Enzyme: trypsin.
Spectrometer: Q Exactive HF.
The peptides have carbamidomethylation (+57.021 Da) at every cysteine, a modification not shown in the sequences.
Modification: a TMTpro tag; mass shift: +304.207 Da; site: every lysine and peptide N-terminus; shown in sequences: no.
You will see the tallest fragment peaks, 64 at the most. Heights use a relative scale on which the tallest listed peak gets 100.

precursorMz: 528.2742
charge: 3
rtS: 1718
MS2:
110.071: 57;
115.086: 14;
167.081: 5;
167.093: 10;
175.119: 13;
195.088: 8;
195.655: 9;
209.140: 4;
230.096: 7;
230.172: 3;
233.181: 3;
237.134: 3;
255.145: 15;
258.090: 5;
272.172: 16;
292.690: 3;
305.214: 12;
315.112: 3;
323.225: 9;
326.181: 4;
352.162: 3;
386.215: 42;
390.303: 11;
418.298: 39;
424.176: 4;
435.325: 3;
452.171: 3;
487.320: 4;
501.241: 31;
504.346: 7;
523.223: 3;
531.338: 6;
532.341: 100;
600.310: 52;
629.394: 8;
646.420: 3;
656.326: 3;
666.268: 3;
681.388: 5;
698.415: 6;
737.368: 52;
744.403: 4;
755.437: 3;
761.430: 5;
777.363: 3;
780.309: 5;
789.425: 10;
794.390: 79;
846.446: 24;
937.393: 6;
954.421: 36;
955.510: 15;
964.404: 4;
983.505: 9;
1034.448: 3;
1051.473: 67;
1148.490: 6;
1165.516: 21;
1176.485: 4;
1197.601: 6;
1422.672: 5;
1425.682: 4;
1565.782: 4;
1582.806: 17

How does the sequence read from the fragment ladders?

Given a precursor m/z of 528.2742 and a charge of 3+, the neutral mass equals 1581.801 Da.

y series | from C-terminus | start H2O + H+ (19.018):
y1 175.119: +156.101 = R
y2 272.172: +97.053 = P
y3 386.215: +114.043 = N
y4 501.241: +115.026 = D
y5 600.310: +99.069 = V
y6 737.368: +137.058 = H
y7 794.390: +57.022 = G
y8 954.421: +160.031 = C(+57.02)
y9 1051.473: +97.052 = P
y10 1165.516: +114.043 = N
Intact peptide (MH+) less the final y ion: 417.29 = L/I with the terminal +304.21

b series, reading in from the N-terminus, initial value a proton (1.007):
b1 418.298: +417.291 = L/I with the terminal +304.21
b2 532.341: +114.043 = N
b3 629.394: +97.053 = P
b4 789.425: +160.031 = C(+57.02)
b5 846.446: +57.021 = G
b6 983.505: +137.059 = H
b8 1197.601: +214.096 = possibly D + V (order not shown)
Last b -> MH+ - H2O (whole peptide): 367.20 = an unread stretch

Peptide: INPCGHVDNPR | calculated mass: 1581.801 Da. Caveat: nothing in these steps tells L from I.

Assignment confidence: confident
Annotated peaks:
110.07: H immonium
167.09: internal-GH-CO
175.12: y1
195.09: internal-GH
209.14: internal-HV-CO
230.10: internal-PC-CO
237.13: internal-HV
255.15: y2-NH3
258.09: internal-PC
272.17: y2
305.21: cleaved tag
315.11: internal-PCG
352.16: internal-HVD
386.22: y3
390.30: a1
418.30: b1
452.17: internal-PCGH
501.24: y4
504.35: a2
532.34: b2
600.31: y5
629.39: b3
656.33: b9 2+
666.27: internal-PCGHVD
737.37: y6
761.43: a4
777.36: y7-NH3
789.43: b4
794.39: y7
846.45: b5
937.39: y8-NH3
954.42: y8
955.51: a6
983.51: b6
1034.45: y9-NH3
1051.47: y9
1148.49: y10-NH3
1165.52: y10
1197.60: b8
1582.81: p